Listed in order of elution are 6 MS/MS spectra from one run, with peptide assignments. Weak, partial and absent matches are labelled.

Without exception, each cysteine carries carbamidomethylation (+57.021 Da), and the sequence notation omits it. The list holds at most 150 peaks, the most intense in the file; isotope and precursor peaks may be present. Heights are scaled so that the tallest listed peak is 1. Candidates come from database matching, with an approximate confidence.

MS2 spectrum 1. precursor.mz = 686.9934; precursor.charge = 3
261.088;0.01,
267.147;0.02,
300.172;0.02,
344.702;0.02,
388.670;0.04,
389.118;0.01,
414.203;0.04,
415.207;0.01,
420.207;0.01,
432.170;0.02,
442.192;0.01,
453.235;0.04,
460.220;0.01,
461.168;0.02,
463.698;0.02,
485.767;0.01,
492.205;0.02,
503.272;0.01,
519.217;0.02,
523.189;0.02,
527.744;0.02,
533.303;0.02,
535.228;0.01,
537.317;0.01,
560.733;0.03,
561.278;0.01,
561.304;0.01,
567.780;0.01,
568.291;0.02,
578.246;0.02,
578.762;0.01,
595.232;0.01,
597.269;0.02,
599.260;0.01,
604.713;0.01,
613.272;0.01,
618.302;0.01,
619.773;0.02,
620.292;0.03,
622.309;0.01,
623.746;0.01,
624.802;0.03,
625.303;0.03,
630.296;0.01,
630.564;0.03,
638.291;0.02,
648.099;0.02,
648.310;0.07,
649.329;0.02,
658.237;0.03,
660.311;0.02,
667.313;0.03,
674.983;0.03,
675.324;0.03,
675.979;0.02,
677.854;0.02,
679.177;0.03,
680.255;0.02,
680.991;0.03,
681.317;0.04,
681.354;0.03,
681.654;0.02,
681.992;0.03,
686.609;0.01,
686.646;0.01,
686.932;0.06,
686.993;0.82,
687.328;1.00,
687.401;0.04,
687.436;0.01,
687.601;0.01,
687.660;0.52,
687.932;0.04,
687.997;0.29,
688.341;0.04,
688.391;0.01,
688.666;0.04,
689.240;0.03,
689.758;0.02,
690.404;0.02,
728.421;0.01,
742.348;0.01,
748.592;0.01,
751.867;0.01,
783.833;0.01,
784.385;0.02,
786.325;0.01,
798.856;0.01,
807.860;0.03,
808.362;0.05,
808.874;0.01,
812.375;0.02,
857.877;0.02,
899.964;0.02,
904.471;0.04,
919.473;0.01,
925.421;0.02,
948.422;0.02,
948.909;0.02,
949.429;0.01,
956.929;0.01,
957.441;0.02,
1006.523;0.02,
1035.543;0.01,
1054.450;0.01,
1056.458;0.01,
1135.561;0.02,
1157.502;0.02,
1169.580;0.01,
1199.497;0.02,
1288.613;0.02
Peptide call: RAGEFSYNETTDKDINAK [0.99]
Modified residues: none
Elemental formula: C87H135N25O33
Stretches of unproven order: R1-E4, T11-D12, K13-D14, I15-A17
Peak labels: 344.702 (y6^2); 414.203 (b4); 415.207 (b4 13C); 503.272 (y9^2); 519.217 (b9-17^2); 561.278 (b5); 567.780 (y10^2); 578.246 (b10^2); 619.773 (b11-18^2); 624.802 (y11^2); 625.303 (y11^2 13C); 630.296 (b6-18); 648.310 (b6); 680.991 (p-18^3); 681.317 (p-17^3); 681.654 (p-17^3 13C); 681.992 (p-17^3 13C2); 686.993 (p^3); 687.328 (p^3 13C); 798.856 (b14-18^2); 807.860 (b14^2); 808.362 (b14^2 13C); 904.471 (y8); 925.421 (b8); 948.422 (b17-17^2); 956.929 (b17^2); 1054.450 (b9)

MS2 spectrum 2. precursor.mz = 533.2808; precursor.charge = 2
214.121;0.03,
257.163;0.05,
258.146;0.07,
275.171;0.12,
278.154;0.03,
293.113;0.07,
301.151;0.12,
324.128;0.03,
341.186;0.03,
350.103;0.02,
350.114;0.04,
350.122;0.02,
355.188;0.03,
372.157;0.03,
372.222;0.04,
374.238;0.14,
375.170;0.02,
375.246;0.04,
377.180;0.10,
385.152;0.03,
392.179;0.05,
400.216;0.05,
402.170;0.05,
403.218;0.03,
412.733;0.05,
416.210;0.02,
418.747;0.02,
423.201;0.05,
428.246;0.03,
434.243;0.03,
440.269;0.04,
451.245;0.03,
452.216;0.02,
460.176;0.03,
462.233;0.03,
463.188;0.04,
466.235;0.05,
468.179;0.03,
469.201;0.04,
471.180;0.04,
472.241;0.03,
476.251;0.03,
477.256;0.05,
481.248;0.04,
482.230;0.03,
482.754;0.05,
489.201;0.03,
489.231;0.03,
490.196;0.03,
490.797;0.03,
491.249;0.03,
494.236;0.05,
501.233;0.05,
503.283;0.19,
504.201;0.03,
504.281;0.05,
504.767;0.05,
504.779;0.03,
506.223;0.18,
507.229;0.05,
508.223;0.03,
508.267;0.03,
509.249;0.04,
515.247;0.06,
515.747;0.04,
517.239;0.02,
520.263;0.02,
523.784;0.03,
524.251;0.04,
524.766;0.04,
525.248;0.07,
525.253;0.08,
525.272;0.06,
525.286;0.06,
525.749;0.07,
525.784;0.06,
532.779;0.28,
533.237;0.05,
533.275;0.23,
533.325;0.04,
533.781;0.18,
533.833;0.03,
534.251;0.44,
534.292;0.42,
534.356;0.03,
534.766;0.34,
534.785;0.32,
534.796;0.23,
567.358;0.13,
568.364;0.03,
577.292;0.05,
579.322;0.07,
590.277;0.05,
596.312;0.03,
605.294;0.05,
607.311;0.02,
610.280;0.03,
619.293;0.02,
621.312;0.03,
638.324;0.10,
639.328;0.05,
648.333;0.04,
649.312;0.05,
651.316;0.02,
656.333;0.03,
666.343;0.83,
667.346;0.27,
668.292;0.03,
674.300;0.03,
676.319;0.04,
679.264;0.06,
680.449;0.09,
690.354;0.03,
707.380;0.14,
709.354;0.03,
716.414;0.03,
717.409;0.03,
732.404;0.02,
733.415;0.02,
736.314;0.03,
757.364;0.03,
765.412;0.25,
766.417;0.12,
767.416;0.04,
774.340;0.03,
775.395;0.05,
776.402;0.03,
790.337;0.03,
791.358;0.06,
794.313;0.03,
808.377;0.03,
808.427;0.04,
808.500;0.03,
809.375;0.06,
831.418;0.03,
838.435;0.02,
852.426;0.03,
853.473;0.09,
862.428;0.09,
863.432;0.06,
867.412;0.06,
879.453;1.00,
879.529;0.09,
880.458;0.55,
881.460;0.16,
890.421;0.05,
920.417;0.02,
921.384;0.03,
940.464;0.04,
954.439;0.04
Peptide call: SVNVYEVQK [0.99]
Modified residues: none
Elemental formula: C47H76N12O16
Stretches of unproven order: S1-V2, Q8-K9
Peak labels: 258.146 (y2-17); 275.171 (y2); 293.113 (YE internal); 301.151 (b3); 372.222 (a4); 374.238 (y3); 377.180 (NVY internal); 392.179 (VYE internal); 400.216 (b4); 476.251 (VNVY internal); 481.248 (y8-17^2); 491.249 (VYEV internal); 503.283 (y4); 506.223 (NVYE internal); 507.229 (NVYE internal 13C); 524.766 (p-17^2); 648.333 (y5-18); 649.312 (y5-17); 666.343 (y5); 667.346 (y5 13C); 765.412 (y6); 766.417 (y6 13C); 767.416 (y6 13C2); 862.428 (y7-17); 863.432 (y7-17 13C); 879.453 (y7); 880.458 (y7 13C); 881.460 (y7 13C2)

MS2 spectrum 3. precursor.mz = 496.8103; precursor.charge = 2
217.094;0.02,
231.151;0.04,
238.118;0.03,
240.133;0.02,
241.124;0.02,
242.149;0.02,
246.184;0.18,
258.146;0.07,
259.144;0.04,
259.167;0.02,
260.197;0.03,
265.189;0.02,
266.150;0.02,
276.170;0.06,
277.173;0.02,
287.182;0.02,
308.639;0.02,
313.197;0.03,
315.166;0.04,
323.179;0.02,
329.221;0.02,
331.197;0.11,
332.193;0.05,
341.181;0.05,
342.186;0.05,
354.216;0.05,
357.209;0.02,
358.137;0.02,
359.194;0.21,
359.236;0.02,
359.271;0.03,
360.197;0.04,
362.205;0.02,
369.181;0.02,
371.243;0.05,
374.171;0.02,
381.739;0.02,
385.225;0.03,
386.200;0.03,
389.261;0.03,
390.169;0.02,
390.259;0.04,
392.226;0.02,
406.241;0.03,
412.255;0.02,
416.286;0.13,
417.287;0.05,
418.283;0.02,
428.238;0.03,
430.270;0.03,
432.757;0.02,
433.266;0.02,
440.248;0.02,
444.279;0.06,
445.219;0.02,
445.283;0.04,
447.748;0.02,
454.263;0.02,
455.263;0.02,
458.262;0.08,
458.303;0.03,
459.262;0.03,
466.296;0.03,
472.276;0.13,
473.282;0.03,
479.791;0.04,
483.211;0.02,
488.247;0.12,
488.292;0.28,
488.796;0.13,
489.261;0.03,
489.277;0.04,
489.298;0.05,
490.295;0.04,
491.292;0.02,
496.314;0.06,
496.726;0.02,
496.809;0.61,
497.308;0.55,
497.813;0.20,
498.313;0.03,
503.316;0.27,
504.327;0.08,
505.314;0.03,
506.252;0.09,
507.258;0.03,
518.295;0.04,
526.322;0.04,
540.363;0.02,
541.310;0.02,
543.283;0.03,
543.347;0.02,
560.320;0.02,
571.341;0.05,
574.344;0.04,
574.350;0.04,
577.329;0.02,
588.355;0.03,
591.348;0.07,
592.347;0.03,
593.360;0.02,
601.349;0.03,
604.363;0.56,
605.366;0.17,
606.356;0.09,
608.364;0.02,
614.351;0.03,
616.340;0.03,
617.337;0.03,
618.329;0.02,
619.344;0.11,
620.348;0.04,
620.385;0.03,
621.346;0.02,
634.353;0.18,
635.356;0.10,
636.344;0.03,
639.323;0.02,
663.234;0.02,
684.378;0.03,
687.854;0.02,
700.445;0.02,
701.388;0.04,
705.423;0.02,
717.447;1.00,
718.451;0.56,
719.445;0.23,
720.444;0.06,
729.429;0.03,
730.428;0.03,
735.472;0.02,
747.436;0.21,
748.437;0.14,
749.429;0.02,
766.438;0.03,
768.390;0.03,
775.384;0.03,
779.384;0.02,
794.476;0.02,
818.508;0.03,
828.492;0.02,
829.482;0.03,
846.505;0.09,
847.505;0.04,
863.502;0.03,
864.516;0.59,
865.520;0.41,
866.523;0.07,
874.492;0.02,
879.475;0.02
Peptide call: KFITSGIVK [0.99]
Modified residues: none
Elemental formula: C47H81N11O12
Stretches of unproven order: none
Peak labels: 240.133 (SGI-18 internal); 246.184 (y2); 258.146 (SGI internal); 259.144 (b2-17); 276.170 (b2); 277.173 (b2 13C); 357.209 (SGIV internal); 362.205 (FIT internal); 371.243 (b3-18); 416.286 (y4); 417.287 (y4 13C); 432.757 (y8^2); 488.292 (p-17^2); 488.796 (p-17^2 13C); 489.298 (p-17^2 13C2); 496.809 (p^2); 497.308 (p^2 13C); 497.813 (p^2 13C2); 498.313 (p^2 13C3); 503.316 (y5); 577.329 (b5); 604.363 (y6); 605.366 (y6 13C); 606.356 (a6); 616.340 (b6-18); 634.353 (b6); 635.356 (b6 13C); 717.447 (y7); 718.451 (y7 13C); 719.445 (a7); 720.444 (a7 13C); 729.429 (b7-18); 747.436 (b7); 748.437 (b7 13C); 818.508 (a8); 828.492 (b8-18); 829.482 (b8-17); 846.505 (b8); 847.505 (b8 13C); 864.516 (y8); 865.520 (y8 13C); 866.523 (y8 13C2)

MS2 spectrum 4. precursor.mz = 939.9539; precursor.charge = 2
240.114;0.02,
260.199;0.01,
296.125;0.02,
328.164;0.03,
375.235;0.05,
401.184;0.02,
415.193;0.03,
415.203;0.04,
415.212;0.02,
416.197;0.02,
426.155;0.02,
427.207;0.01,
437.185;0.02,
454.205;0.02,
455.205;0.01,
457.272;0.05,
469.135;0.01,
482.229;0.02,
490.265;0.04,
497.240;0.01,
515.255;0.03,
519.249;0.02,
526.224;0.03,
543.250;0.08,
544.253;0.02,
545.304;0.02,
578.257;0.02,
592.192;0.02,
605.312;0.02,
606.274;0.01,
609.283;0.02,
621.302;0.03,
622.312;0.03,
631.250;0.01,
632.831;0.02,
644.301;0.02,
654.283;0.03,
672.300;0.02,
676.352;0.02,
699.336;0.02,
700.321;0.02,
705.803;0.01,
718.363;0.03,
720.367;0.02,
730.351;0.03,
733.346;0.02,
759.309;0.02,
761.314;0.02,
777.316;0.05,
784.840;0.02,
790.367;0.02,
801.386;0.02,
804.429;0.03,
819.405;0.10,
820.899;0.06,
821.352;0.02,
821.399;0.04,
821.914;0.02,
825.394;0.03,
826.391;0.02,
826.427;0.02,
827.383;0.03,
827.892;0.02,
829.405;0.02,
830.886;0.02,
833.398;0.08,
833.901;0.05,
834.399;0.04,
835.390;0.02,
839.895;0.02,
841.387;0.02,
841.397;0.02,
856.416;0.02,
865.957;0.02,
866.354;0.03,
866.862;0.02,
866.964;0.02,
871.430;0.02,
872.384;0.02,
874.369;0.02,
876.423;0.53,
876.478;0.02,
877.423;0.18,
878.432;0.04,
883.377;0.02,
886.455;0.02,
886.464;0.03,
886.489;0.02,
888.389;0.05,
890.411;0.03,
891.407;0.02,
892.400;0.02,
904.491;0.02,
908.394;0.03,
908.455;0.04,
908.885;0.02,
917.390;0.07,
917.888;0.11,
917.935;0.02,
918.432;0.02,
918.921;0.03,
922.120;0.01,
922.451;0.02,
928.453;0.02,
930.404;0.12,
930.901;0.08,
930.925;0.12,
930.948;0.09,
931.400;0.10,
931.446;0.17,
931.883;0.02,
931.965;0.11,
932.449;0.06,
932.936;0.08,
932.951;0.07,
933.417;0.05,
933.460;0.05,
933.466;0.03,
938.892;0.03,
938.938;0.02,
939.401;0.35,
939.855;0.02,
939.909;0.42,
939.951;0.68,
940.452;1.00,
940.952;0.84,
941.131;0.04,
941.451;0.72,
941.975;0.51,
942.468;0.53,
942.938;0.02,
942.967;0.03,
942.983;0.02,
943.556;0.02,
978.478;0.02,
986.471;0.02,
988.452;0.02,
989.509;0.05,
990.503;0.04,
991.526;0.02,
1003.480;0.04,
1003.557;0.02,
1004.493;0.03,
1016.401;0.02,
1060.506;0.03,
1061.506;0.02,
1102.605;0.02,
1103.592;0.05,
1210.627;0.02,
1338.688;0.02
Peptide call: NVNSGASM[+15.9949]LLGPTMDSLR [0.99]
Modified residues: oxidation on M8
Elemental formula: C76H131N23O28S2
Stretches of unproven order: N1-V2, G5-A6, S7-M8, P12-T13, S16-R18
Peak labels: 328.164 (b3); 375.235 (y3); 415.193 (b4); 454.205 (b5-18); 455.205 (b5-18 13C); 490.265 (y4); 515.255 (a6); 526.224 (b6-17); 543.250 (b6); 544.253 (b6 13C); 621.302 (y5); 759.309 (b8-18); 777.316 (b8); 801.386 (y7-18); 819.405 (y7); 833.398 (y16^2); 833.901 (y16^2 13C); 834.399 (y16^2 13C2); 872.384 (b9-18); 876.423 (y8); 877.423 (y8 13C); 878.432 (y8 13C2); 890.411 (b9); 891.407 (b9 13C); 930.948 (p-18^2); 931.446 (p-17^2); 939.951 (p^2); 940.452 (p^2 13C); 940.952 (p^2 13C2); 941.451 (p^2 13C3); 986.471 (b10-17); 989.509 (y9); 1003.480 (b10); 1060.506 (b11); 1061.506 (b11 13C); 1102.605 (y10)

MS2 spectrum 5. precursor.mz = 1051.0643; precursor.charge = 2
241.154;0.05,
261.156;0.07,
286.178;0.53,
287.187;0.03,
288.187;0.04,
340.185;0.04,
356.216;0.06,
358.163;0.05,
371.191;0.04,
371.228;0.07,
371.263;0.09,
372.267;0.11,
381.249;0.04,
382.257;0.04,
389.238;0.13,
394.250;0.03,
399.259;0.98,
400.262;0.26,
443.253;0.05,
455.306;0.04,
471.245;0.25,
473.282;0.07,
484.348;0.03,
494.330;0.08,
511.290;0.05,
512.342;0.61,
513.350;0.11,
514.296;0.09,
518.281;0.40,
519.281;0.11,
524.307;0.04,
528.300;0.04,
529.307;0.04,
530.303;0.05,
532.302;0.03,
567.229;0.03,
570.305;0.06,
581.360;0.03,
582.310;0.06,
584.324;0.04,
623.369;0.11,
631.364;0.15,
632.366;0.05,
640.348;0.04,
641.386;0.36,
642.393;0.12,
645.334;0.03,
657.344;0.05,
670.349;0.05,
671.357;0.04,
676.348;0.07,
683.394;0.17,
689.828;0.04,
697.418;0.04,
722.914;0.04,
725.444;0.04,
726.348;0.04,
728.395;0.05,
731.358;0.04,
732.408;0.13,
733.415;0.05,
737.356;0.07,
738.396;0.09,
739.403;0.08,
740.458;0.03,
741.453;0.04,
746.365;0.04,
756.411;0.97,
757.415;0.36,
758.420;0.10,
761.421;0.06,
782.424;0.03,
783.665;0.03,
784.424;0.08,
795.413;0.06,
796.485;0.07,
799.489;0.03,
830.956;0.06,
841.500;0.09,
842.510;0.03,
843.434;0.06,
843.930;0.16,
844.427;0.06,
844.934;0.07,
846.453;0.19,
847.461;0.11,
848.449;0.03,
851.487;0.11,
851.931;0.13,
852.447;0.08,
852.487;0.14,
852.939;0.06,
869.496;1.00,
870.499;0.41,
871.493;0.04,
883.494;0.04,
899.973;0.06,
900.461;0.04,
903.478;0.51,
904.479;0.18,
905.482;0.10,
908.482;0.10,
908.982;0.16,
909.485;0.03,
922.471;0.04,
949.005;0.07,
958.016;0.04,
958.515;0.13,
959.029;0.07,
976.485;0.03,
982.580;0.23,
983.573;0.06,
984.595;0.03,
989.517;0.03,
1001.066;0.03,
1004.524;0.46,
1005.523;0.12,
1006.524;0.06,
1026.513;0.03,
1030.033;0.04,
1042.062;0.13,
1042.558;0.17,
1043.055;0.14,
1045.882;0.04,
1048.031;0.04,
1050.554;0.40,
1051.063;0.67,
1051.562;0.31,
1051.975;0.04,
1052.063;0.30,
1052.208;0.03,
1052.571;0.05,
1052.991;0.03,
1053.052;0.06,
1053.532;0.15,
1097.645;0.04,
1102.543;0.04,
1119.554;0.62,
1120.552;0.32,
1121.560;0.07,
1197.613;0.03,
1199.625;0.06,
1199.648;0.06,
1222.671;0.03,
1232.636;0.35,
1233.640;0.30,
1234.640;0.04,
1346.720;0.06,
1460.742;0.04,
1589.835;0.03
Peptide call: TVIVIEDVIDTGNTIEELK [0.65]; or TVIVIEDIVDTGNTIEELK [0.05]
The order of two neighbouring residues is in doubt.
Peak labels (top candidate): 358.163 (IED internal); 371.228 (y3-18); 389.238 (y3); 518.281 (y4); 519.281 (y4 13C); 631.364 (y5); 632.366 (y5 13C); 657.344 (y12-18^2); 732.408 (y6); 733.415 (y6 13C); 841.500 (a8); 842.510 (a8 13C); 846.453 (y7); 847.461 (y7 13C); 851.487 (b8-18); 869.496 (b8); 870.499 (b8 13C); 903.478 (y8); 904.479 (y8 13C); 905.482 (y8 13C2); 982.580 (b9); 1004.524 (y9); 1005.523 (y9 13C); 1006.524 (y9 13C2); 1042.062 (p-18^2); 1042.558 (p-18^2 13C); 1043.055 (p-18^2 13C2); 1051.063 (p^2); 1051.562 (p^2 13C); 1052.063 (p^2 13C2); 1052.571 (p^2 13C3); 1119.554 (y10); 1120.552 (y10 13C); 1121.560 (y10 13C2); 1232.636 (y11); 1233.640 (y11 13C); 1234.640 (y11 13C2)

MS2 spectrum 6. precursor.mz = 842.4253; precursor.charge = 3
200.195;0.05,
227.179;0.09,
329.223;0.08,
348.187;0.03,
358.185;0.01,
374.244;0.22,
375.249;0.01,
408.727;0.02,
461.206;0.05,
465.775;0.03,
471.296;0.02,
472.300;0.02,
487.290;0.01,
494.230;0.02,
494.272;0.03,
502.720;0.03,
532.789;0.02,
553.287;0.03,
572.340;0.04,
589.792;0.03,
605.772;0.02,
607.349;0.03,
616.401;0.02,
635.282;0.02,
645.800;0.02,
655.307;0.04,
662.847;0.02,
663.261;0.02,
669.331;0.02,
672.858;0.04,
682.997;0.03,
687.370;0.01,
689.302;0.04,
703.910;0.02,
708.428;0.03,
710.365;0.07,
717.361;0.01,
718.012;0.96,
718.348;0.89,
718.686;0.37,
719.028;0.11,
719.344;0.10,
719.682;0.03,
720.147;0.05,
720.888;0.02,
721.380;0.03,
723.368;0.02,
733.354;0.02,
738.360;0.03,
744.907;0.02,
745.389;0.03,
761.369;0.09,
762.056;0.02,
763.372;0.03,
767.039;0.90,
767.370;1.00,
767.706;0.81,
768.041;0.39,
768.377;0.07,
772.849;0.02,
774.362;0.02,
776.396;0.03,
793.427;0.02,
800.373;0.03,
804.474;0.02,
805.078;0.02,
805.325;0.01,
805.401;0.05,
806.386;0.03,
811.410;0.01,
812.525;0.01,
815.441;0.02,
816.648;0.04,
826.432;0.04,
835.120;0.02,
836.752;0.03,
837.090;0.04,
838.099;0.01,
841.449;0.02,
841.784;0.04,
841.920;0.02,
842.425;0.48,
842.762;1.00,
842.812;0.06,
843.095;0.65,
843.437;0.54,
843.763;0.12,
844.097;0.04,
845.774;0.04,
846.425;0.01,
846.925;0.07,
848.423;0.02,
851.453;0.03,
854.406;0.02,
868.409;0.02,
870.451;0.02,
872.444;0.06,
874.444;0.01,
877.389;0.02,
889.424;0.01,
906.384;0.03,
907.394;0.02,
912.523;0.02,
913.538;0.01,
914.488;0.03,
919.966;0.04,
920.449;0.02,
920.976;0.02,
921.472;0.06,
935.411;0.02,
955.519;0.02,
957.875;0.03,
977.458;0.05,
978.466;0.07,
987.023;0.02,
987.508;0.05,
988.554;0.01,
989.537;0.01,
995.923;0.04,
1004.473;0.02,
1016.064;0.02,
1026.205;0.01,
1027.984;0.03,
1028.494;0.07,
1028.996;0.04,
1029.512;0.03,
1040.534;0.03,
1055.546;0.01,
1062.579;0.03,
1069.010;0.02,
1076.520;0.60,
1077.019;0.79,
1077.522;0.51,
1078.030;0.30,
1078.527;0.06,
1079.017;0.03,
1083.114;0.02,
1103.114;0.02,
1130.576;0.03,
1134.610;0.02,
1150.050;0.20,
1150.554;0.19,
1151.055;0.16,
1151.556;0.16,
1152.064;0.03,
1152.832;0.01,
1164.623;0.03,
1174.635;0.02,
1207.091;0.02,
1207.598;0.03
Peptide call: ILFPTDFSDAATNAFVHALEFAK [0.90]
Modified residues: none
Elemental formula: C119H173N27O34
Stretches of unproven order: A10-V16, H17-A18, L19-K23
Peak labels: 227.179 (b2); 348.187 (y3-17); 374.244 (b3); 375.249 (b3 13C); 461.206 (FPTD internal); 471.296 (b4); 572.340 (b5); 607.349 (y5); 663.261 (PTDFSD internal); 687.370 (b6); 718.012 (y20^3); 718.348 (y20^3 13C); 718.686 (y20^3 13C2); 745.389 (y14^2); 767.039 (y21^3); 767.370 (y21^3 13C); 767.706 (y21^3 13C2); 768.041 (y21^3 13C3); 815.441 (y7); 836.752 (p-17^3); 837.090 (p-17^3 13C); 842.425 (p^3); 842.762 (p^3 13C); 843.095 (p^3 13C2); 846.425 (y16^2); 919.966 (y17^2); 921.472 (b8); 977.458 (y18^2); 1027.984 (y19^2); 1028.494 (y19^2 13C); 1028.996 (y19^2 13C2); 1076.520 (y20^2); 1077.019 (y20^2 13C); 1077.522 (y20^2 13C2); 1078.030 (y20^2 13C3); 1150.050 (y21^2); 1150.554 (y21^2 13C); 1151.055 (y21^2 13C2); 1151.556 (y21^2 13C3)

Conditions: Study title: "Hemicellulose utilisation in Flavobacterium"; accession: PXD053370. This sample is of Flavobacterium sp. F52 origin. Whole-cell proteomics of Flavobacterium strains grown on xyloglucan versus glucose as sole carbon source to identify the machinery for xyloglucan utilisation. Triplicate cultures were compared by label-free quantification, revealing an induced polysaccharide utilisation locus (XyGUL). Sample details: material: whole cells; medium: minimal A medium with glucose. enzyme=trypsin. The mass spectrometer used for acquisition was Orbitrap Fusion.